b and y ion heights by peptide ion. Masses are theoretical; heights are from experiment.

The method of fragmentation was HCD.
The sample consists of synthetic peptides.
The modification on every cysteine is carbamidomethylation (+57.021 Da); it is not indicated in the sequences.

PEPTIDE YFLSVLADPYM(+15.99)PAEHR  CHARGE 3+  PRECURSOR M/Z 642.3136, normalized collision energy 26
m/z 175.119 intensiteit 70 y1+
m/z 305.159 intensiteit 70 y5++
m/z 311.139 intensiteit 999 b2+
m/z 312.178 intensiteit 140 y2+
m/z 378.677 intensiteit 60 y6++
m/z 424.223 intensiteit 170 b3+
m/z 441.220 intensiteit 40 y3+
m/z 460.208 intensiteit 20 y7++
m/z 508.735 intensiteit 869 y8++
m/z 511.255 intensiteit 70 b4+
m/z 512.258 intensiteit 30 y4+
m/z 566.248 intensiteit 270 y9++
m/z 601.767 intensiteit 280 y10++
m/z 609.310 intensiteit 769 y5+
m/z 610.324 intensiteit 220 b5+
m/z 658.309 intensiteit 559 y11++
m/z 707.843 intensiteit 240 y12++
m/z 723.408 intensiteit 30 b6+
m/z 751.359 intensiteit 579 y13++
m/z 756.346 intensiteit 140 y6+
m/z 807.901 intensiteit 649 y14++
m/z 881.435 intensiteit 90 y15++
m/z 909.472 intensiteit 40 b8+
m/z 919.409 intensiteit 50 y7+
m/z 1016.462 intensiteit 519 y8+
m/z 1131.489 intensiteit 180 y9+
m/z 1169.588 intensiteit 10 b10+
m/z 1202.526 intensiteit 140 y10+
m/z 1315.610 intensiteit 20 y11+
m/z 1316.623 intensiteit 20 b11+

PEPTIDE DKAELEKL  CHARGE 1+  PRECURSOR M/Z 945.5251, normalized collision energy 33
m/z 244.129 intensiteit 330 b2+
m/z 260.197 intensiteit 589 y2+
m/z 315.166 intensiteit 340 b3+
m/z 389.239 intensiteit 280 y3+
m/z 444.209 intensiteit 999 b4+
m/z 502.324 intensiteit 420 y4+
m/z 557.293 intensiteit 969 b5+
m/z 631.366 intensiteit 300 y5+
m/z 686.336 intensiteit 939 b6+
m/z 702.403 intensiteit 350 y6+
m/z 814.430 intensiteit 759 b7+
m/z 830.498 intensiteit 300 y7+

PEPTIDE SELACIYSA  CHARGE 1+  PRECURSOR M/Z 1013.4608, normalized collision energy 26
m/z 217.082 intensiteit 200 b2+
m/z 330.166 intensiteit 539 b3+
m/z 340.150 intensiteit 180 y3+
m/z 401.203 intensiteit 699 b4+
m/z 561.234 intensiteit 999 b5+
m/z 613.265 intensiteit 190 y5+
m/z 674.318 intensiteit 549 b6+
m/z 837.381 intensiteit 230 b7+
m/z 924.413 intensiteit 150 b8+

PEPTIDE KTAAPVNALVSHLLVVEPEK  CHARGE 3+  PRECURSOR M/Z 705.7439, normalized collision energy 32
m/z 147.113 intensiteit 284 y1+
m/z 230.150 intensiteit 125 b2+
m/z 276.155 intensiteit 68 y2+
m/z 301.187 intensiteit 34 b3+
m/z 341.698 intensiteit 34 b7++
m/z 372.224 intensiteit 272 b4+
m/z 373.208 intensiteit 999 y3+
m/z 377.216 intensiteit 125 b8++
m/z 502.251 intensiteit 204 y4+
m/z 532.311 intensiteit 114 y9++
m/z 568.345 intensiteit 23 b6+
m/z 575.827 intensiteit 102 y10++
m/z 595.338 intensiteit 284 b12++
m/z 601.319 intensiteit 204 y5+
m/z 625.361 intensiteit 34 y11++
m/z 651.880 intensiteit 272 b13++
m/z 681.903 intensiteit 23 y12++
m/z 682.388 intensiteit 102 b7+
m/z 700.388 intensiteit 568 y6+
m/z 708.422 intensiteit 227 b14++
m/z 753.425 intensiteit 193 b8+
m/z 757.956 intensiteit 272 b15++
m/z 774.443 intensiteit 136 y14++
m/z 807.490 intensiteit 102 b16++
m/z 813.472 intensiteit 500 y7+
m/z 823.977 intensiteit 57 y15++
m/z 866.509 intensiteit 159 b9+
m/z 872.012 intensiteit 193 b17++
m/z 872.504 intensiteit 965 y16++
m/z 908.022 intensiteit 238 y17++
m/z 926.556 intensiteit 284 y8+
m/z 943.541 intensiteit 284 y18++
m/z 965.578 intensiteit 125 b10+
m/z 985.060 intensiteit 57 b19++
m/z 994.065 intensiteit 329 y19++
m/z 1052.610 intensiteit 148 b11+
m/z 1063.615 intensiteit 148 y9+
m/z 1150.647 intensiteit 374 y10+
m/z 1249.715 intensiteit 227 y11+
m/z 1362.799 intensiteit 102 y12+
m/z 1433.836 intensiteit 23 y13+
m/z 1547.879 intensiteit 34 y14+

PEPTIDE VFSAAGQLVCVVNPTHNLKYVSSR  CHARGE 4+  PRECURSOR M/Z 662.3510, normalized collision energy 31
m/z 175.119 intensiteit 197 y1+
m/z 247.144 intensiteit 366 b2+
m/z 334.176 intensiteit 113 b3+
m/z 349.183 intensiteit 98 y3+
m/z 370.208 intensiteit 84 y6++
m/z 448.251 intensiteit 84 y4+
m/z 552.301 intensiteit 155 y9++
m/z 591.974 intensiteit 42 y15+++
m/z 602.825 intensiteit 42 y10++
m/z 611.315 intensiteit 197 y5+
m/z 624.996 intensiteit 42 y16+++
m/z 651.352 intensiteit 577 y11++
m/z 661.330 intensiteit 84 b7+
m/z 662.691 intensiteit 127 y17+++
m/z 705.377 intensiteit 42 y18+++
m/z 708.373 intensiteit 422 y12++
m/z 724.385 intensiteit 113 y19+++
m/z 739.410 intensiteit 127 y6+
m/z 748.064 intensiteit 56 y20+++
m/z 757.907 intensiteit 422 y13++
m/z 774.414 intensiteit 113 b8+
m/z 807.442 intensiteit 281 y14++
m/z 840.930 intensiteit 42 b16++
m/z 873.483 intensiteit 42 b9+
m/z 887.457 intensiteit 999 y15++
m/z 936.991 intensiteit 619 y16++
m/z 954.493 intensiteit 56 b18++
m/z 966.537 intensiteit 113 y8+
m/z 993.533 intensiteit 295 y17++
m/z 1057.562 intensiteit 56 y18++
m/z 1086.073 intensiteit 169 y19++
m/z 1103.596 intensiteit 84 y9+
m/z 1121.592 intensiteit 56 y20++
m/z 1204.643 intensiteit 42 y10+
m/z 1301.696 intensiteit 155 y11+
m/z 1415.739 intensiteit 70 y12+

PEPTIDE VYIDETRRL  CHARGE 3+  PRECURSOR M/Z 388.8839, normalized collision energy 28
m/z 263.139 intensiteit 30 b2+
m/z 273.180 intensiteit 70 y4++
m/z 337.701 intensiteit 180 y5++
m/z 395.214 intensiteit 350 y6++
m/z 451.756 intensiteit 779 y7++
m/z 533.288 intensiteit 999 y8++
m/z 789.421 intensiteit 20 y6+

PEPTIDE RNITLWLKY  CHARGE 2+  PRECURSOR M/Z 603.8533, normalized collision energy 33
m/z 182.081 intensiteit 60 y1+
m/z 271.151 intensiteit 10 b2+
m/z 310.176 intensiteit 410 y2+
m/z 384.235 intensiteit 20 b3+
m/z 392.727 intensiteit 30 b6++
m/z 423.260 intensiteit 50 y3+
m/z 485.283 intensiteit 50 b4+
m/z 598.367 intensiteit 529 b5+
m/z 609.340 intensiteit 20 y4+
m/z 784.446 intensiteit 849 b6+
m/z 897.531 intensiteit 999 b7+
m/z 1025.625 intensiteit 40 b8+

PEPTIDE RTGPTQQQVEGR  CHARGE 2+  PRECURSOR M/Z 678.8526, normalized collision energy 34
m/z 175.119 intensiteit 272 y1+
m/z 232.140 intensiteit 999 y2+
m/z 449.230 intensiteit 91 b8++
m/z 513.278 intensiteit 91 b5+
m/z 641.337 intensiteit 182 b6+
m/z 769.395 intensiteit 182 b7+
m/z 897.454 intensiteit 272 b8+
m/z 996.522 intensiteit 182 b9+
m/z 1099.549 intensiteit 272 y10+
m/z 1125.565 intensiteit 545 b10+
m/z 1182.586 intensiteit 182 b11+
m/z 1200.597 intensiteit 454 y11+

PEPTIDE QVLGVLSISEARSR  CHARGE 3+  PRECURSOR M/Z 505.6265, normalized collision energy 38
m/z 175.119 intensiteit 130 y1+
m/z 228.134 intensiteit 110 b2+
m/z 245.148 intensiteit 120 y4++
m/z 262.151 intensiteit 50 y2+
m/z 353.186 intensiteit 50 y6++
m/z 409.728 intensiteit 80 y7++
m/z 453.244 intensiteit 360 y8++
m/z 489.289 intensiteit 110 y4+
m/z 509.786 intensiteit 789 y9++
m/z 559.320 intensiteit 170 y10++
m/z 587.831 intensiteit 999 y11++
m/z 618.332 intensiteit 50 y5+
m/z 644.373 intensiteit 949 y12++
m/z 693.907 intensiteit 90 y13++
m/z 705.364 intensiteit 170 y6+
m/z 818.448 intensiteit 60 y7+
m/z 905.480 intensiteit 150 y8+
m/z 1018.564 intensiteit 90 y9+

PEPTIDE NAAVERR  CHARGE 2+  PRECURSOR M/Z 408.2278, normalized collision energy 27
m/z 175.119 intensiteit 964 y1+
m/z 186.087 intensiteit 947 b2+
m/z 257.124 intensiteit 689 b3+
m/z 315.688 intensiteit 655 y5++
m/z 331.220 intensiteit 999 y2+
m/z 351.206 intensiteit 448 y6++
m/z 356.193 intensiteit 982 b4+
m/z 559.331 intensiteit 310 y4+
m/z 630.368 intensiteit 344 y5+
m/z 641.337 intensiteit 344 b6+